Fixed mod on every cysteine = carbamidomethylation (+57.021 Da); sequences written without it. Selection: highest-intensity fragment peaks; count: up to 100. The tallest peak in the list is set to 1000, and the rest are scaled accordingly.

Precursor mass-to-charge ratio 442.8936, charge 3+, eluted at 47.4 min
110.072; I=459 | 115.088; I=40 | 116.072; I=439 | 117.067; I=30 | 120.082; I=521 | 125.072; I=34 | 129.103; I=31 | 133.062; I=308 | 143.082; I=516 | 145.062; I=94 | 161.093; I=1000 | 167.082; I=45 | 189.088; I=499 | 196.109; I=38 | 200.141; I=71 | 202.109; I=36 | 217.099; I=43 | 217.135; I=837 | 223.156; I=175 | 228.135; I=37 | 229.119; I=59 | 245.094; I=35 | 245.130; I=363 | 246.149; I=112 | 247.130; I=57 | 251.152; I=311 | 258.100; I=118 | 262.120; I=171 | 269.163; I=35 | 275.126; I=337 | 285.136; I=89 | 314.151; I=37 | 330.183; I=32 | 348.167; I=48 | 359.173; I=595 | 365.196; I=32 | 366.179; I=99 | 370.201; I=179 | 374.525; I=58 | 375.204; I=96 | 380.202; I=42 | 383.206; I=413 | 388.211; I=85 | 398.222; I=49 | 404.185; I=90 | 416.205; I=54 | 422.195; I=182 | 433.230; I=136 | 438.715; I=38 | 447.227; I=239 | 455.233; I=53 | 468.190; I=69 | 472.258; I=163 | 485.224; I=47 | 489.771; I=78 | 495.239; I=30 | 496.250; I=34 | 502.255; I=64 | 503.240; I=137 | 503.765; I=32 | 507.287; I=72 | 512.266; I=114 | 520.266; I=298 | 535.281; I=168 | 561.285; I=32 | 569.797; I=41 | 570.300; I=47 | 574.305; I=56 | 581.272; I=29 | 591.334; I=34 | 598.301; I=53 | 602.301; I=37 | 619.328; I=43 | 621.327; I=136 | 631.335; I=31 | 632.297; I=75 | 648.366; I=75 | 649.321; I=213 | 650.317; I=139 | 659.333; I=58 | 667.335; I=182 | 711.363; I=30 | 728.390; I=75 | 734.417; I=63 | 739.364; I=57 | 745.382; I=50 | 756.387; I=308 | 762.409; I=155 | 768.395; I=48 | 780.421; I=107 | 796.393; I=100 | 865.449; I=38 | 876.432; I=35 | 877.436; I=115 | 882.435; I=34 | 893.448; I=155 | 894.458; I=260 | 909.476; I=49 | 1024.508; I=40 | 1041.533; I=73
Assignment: TSPFNLFHHIN 99%
Molecular formula: C62H87N17O16; Monoisotopic mass: 1325.6517 Da; Error: +5.5 ppm; Intensity explained: 49%; Source protein: Retinoid isomerohydrolase (RPE65, Q16518); Position in protein: 306-316
Identified fragments:
133.062 y1+
246.149 y2+
383.206 y3+
520.266 y4+
667.335 y5+
780.421 y6+
894.458 y7+
1041.533 y8+
569.797 y9++
380.202 y9+++
189.088 b2+
228.135 y2-H2O+
229.119 y2-NH3+
365.196 y3-H2O+
366.179 y3-NH3+
502.255 y4-H2O+
503.240 y4-NH3+
877.436 y7-NH3+
1024.508 y8-NH3+
561.285 y9-NH3++
161.093 a2+
359.173 internal-PFN
375.204 internal-FNL
388.211 internal-HHI
398.222 internal-LFH
422.195 internal-FHH
472.258 internal-PFNL
512.266 internal-NLFH
535.281 internal-LFHH
619.328 internal-PFNLF
756.387 internal-PFNLFH
110.072 imm(H)
120.082 imm(F)
570.300 y9++ iso1

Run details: The sample was taken from Homo sapiens. Method used for fragmentation: HCD.